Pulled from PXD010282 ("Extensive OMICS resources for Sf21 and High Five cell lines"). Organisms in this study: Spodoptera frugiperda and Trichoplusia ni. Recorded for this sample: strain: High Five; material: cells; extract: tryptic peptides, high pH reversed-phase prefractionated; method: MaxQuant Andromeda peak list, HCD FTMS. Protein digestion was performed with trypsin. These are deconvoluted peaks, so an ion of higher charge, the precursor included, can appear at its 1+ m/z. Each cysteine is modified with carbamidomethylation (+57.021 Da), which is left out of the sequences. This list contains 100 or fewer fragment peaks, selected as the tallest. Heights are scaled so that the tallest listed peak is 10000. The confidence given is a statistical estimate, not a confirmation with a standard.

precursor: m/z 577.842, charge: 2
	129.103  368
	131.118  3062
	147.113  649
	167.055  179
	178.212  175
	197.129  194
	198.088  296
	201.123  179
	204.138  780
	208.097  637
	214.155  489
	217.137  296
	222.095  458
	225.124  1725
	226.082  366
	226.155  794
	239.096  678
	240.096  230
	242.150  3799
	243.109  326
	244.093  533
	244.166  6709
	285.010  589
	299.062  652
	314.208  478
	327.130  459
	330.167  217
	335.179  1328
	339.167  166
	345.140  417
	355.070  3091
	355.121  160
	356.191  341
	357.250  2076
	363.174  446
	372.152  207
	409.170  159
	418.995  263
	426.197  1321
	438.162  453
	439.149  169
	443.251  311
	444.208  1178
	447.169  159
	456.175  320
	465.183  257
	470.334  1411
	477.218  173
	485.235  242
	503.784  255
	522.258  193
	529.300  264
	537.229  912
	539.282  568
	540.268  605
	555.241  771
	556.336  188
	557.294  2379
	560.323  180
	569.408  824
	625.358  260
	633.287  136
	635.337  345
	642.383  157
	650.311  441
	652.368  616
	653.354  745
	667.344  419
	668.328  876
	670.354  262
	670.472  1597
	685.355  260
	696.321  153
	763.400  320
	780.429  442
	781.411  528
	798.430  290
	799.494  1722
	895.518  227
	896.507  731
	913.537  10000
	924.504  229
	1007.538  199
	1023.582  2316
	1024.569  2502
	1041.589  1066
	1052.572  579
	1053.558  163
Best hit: LQNETVLLPK (99%)
Monoisotopic mass: 1153.6707 Da | Matched intensity: 61% | Backbone bonds with an ion: 9 of 9 | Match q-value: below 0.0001 | From protein: Nucleolar protein 6 (LOC113493779, A0A7E5VH03) | Protein positions: 808-817 | Species: Trichoplusia ni | Observed mass: 1153.669 Da | Residues whose order the peaks leave open: none
Ions assigned: y1-H2O = 129.103, y1 = 147.113, TV internal = 201.123, a2 = 214.155, b2-NH3 = 225.124, NE-H2O internal = 226.082, y2-H2O = 226.155, b2 = 242.150, QN internal = 243.109, NE internal = 244.093, y2 = 244.166, TVL internal = 314.208, NET-H2O internal = 327.130, ETV internal = 330.167, b3-NH3 = 339.167, NET internal = 345.140, b3 = 356.191, y3 = 357.250, QNE internal = 372.152, ETVL internal = 443.251, NETV internal = 444.208, y4 = 470.334, b4 = 485.235, y5 = 569.408, b6-H2O = 667.344, b6-NH3 = 668.328, b6 = 685.355, b7-H2O = 780.429, b7-NH3 = 781.411, b7 = 798.430, y7 = 799.494, y8-H2O = 895.518, y8-NH3 = 896.507, y8 = 913.537, y9-H2O = 1023.582, y9-NH3 = 1024.569, y9 = 1041.589